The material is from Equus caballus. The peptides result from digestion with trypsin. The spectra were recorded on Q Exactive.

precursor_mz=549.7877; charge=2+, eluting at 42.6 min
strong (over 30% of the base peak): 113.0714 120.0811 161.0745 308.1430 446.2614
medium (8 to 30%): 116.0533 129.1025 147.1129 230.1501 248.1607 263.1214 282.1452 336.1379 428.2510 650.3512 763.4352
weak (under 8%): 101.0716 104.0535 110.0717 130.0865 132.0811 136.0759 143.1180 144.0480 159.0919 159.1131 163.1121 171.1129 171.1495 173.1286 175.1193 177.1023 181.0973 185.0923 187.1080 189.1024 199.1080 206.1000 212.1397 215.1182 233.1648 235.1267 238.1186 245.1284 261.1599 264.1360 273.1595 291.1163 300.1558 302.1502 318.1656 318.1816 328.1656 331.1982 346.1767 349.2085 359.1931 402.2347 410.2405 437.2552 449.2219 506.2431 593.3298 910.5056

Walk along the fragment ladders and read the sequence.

The precursor, m/z 549.7877 with charge state 2+, has neutral mass 1097.561 Da.

y series (read from the C-terminus; start 19.018, water plus a proton):
y1 147.1129: +128.0951 = K
y2 248.1607: +101.0478 = T
y3 349.2085: +101.0478 = T
y4 446.2614: +97.0529 = P
y5 593.3298: +147.0684 = F
y6 650.3512: +57.0214 = G
y7 763.4352: +113.0840 = L/I
y8 910.5056: +147.0704 = F
From the final y ion to the whole peptide (MH+): 188.06 = M with the terminal +57.02

b ions in order from the N-terminus, measured from a proton (1.007):
b? 336.1379: +335.1306 = a stretch of undetermined residues
b? 449.2219: +113.0840 = L/I
b? 506.2431: +57.0212 = G

It matches (+57.02)-MFLGFPTTK, which is 1097.558 Da by calculation. Telling L from I takes more than these masses.

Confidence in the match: 0.85
Assigned peaks: 104.0535 [imm. M] | 120.0811 [imm. F] | 129.1025 [y1-H2O] | 130.0865 [y1-NH3] | 143.1180 [int(LG-CO)] | 147.1129 [y1] | 161.0745 [a1] | 171.1129 [int(LG)] | 181.0973 [int(PT-H2O)] | 199.1080 [int(PT)] | 215.1182 [y4-NH3^2] | 230.1501 [y2-H2O] | 233.1648 [int(FL-CO)] | 245.1284 [int(FP)] | 248.1607 [y2] | 261.1599 [int(FL)] | 282.1452 [int(PTT-H2O)] | 300.1558 [int(PTT)] | 302.1502 [int(GFP)] | 308.1430 [a2] | 318.1816 [int(FLG)] | 328.1656 [int(FPT-H2O)] | 331.1982 [y3-H2O] | 336.1379 [b2] | 346.1767 [int(FPT)] | 349.2085 [y3] | 428.2510 [y4-H2O] | 446.2614 [y4] | 449.2219 [b3] | 506.2431 [b4] | 593.3298 [y5] | 650.3512 [y6] | 763.4352 [y7] | 910.5056 [y8]